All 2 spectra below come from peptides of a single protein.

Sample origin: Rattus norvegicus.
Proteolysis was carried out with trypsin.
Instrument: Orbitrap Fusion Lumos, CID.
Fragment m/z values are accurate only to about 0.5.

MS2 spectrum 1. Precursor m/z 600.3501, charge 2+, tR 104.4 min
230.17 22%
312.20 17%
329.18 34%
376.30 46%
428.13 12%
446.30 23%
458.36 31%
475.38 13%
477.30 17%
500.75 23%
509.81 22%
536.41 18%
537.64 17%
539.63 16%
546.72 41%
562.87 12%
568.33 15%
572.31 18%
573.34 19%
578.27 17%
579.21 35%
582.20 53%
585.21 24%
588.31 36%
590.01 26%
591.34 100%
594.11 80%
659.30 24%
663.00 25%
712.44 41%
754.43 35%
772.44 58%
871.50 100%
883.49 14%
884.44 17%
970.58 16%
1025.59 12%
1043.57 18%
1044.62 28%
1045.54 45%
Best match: [TMT6plex]-SEGGVLVPGR
Match confidence: 0.99
Interpreted peaks:
| m/z | ion |
|---|---|
| 591.34 | precursor-H2O(2+) |
| 871.50 | b7 |
| 772.44 | b6 |
| 754.43 | y8 |
| 329.18 | y3 |
| 659.30 | b5 |
| 446.30 | b2 |
| 312.20 | y3-NH3 |
| 883.49 | y9 |
| 475.38 | a3 |
| 428.13 | b2-H2O or y4 |
| 1025.59 | b9 |

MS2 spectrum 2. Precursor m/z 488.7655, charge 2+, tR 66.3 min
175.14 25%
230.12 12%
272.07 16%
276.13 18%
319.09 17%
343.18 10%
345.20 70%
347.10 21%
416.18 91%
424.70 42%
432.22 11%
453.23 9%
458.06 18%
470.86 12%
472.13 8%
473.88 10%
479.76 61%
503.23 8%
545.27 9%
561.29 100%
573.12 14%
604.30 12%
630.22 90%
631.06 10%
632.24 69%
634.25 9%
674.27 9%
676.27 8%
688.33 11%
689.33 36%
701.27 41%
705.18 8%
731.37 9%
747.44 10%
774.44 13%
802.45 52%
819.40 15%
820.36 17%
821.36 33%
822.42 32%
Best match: [TMT6plex]-ADSEGLR
Match confidence: 0.99
Interpreted peaks:
| m/z | ion |
|---|---|
| 561.29 | y5 |
| 416.18 | b2 |
| 345.20 | y3 |
| 632.24 | b4 |
| 479.76 | precursor-H2O(2+) |
| 802.45 | b6 |
| 689.33 | b5 |
| 175.14 | y1 |
| 774.44 | a6 |
| 604.30 | a4 |
| 503.23 | b3 |
| 676.27 | y6 |

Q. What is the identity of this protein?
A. 60 kDa lysophospholipase (Aspg, O88202).

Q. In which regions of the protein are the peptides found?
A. SEGGVLVPGR (24-33), ADSEGLR (509-515).

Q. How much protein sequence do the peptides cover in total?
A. 17 of 564 residues covered (3%).